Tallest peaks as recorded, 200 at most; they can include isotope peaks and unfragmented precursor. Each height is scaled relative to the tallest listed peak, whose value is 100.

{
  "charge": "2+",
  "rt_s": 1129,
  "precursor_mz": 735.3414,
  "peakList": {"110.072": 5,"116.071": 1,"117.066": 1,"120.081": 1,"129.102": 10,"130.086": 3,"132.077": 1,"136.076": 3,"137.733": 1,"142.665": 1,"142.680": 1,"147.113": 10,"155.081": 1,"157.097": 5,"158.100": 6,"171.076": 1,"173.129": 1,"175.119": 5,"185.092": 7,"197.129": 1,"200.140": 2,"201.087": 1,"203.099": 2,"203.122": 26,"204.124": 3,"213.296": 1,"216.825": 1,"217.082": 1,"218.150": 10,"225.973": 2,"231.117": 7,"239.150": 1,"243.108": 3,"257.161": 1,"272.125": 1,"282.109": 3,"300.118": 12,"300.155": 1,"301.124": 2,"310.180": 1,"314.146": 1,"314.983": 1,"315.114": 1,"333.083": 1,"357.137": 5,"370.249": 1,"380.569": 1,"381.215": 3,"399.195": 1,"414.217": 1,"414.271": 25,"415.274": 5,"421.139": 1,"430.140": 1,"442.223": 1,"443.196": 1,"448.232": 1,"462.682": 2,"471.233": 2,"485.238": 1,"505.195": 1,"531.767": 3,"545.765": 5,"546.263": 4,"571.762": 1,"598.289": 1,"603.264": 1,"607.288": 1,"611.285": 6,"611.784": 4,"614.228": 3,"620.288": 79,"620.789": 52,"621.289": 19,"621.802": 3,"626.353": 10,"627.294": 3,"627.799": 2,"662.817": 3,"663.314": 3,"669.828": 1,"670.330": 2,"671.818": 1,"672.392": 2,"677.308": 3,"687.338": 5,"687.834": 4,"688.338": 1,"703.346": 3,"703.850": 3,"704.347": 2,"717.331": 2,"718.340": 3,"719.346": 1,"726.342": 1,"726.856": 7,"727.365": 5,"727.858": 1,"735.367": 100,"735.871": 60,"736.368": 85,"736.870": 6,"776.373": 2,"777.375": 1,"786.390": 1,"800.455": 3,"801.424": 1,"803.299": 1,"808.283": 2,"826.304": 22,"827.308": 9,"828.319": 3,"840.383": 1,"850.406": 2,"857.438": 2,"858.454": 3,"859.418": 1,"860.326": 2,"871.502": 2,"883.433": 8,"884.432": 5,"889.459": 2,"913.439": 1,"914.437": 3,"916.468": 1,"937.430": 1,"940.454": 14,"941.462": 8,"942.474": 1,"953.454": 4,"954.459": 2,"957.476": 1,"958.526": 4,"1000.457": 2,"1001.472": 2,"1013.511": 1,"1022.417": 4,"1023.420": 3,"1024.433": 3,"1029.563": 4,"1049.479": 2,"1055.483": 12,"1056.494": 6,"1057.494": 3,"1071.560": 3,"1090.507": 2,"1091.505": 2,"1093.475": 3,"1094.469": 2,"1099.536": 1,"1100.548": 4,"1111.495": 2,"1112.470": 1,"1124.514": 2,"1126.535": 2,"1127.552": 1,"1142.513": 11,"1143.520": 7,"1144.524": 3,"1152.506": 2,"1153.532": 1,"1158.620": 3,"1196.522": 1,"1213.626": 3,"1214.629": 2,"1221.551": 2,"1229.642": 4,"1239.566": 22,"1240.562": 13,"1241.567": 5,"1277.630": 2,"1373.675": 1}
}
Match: MVPSDGPC(cam)PDPVAK - very high
Formula: C62H100N16O21S2; Calculated monoisotopic mass: 1468.6690 Da; Mass error: -0.5 ppm; Explained intensity: 45%; Cleavages seen: 11 of 13; Neutral mass: 1468.668 Da; Residues whose order the peaks leave open: P9-D10, P11-V12
Fragment matches:
y1-H2O	129.102
y1-NH3	130.086
y1	147.113
internal GP	155.081
internal PS-CO	157.097
internal PS	185.092
internal VP	197.129
y2-H2O	200.140
a2	203.122
a2 13C	204.124
y2	218.150
b2	231.117
internal PSD-H2O	282.109
internal PSD	300.118
internal PSD 13C	301.124
internal GPC(cam)	315.114
y4	414.271
y4 13C	415.274
internal DGPC(cam)	430.140
y8(2+)	442.223
y11(2+)	571.762
y12-H2O(2+)	611.285
y12-H2O(2+) 13C	611.784
internal PSDGPC(cam)	614.228
y12(2+)	620.288
y12(2+) 13C	620.789
y12(2+) 13C2	621.289
y6	626.353
y13(2+)	669.828
parent-H2O(2+)	726.342
y7	786.390
y8	883.433
y8 13C	884.432
y9	940.454
y9 13C	941.462
y10	1055.483
y10 13C	1056.494
y10 13C2	1057.494
y11-H2O	1124.514
y11	1142.513
y11 13C	1143.520
y11 13C2	1144.524
y12-H2O	1221.551
y12	1239.566
y12 13C	1240.562
y12 13C2	1241.567

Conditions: Sample organism: Scophthalmus maximus. Digestion enzyme: trypsin. MS2 spectra: HCD, acquired on Q Exactive HF.